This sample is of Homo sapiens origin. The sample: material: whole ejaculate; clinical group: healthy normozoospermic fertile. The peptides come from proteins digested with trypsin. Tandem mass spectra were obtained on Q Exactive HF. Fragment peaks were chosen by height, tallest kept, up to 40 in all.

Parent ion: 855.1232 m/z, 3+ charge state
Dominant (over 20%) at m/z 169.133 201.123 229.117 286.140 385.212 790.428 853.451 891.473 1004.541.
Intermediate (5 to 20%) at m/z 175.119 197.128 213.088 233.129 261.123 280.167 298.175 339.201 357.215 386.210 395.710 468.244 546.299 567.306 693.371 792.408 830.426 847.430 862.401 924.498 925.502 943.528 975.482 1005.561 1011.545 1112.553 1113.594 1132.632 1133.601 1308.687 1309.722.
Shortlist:
1) DIGVISLPYTSNGLQITPFGQSVR picked at isotope +1, probability 60%
2) DIGVISLPYTSN(deam)GLQITPFGQSVR, probability 30%
Protein match: Mucin-6 (MUC6, Q6W4X9) | Observed mass: 2562.348 Da (M+1 peak)
Peak annotations, assuming the first:
175.119 → y1
201.123 → a2
229.117 → b2
233.129 → internal-PY-CO
261.123 → internal-PY
280.167 → internal-SLP-H2O
286.140 → b3
298.175 → internal-SLP
357.215 → a4
385.212 → b4
395.710 → y7 2+
546.299 → y5
567.306 → b6-H2O
693.371 → y6
790.428 → y7
891.473 → y8
1004.541 → y9
1132.632 → y10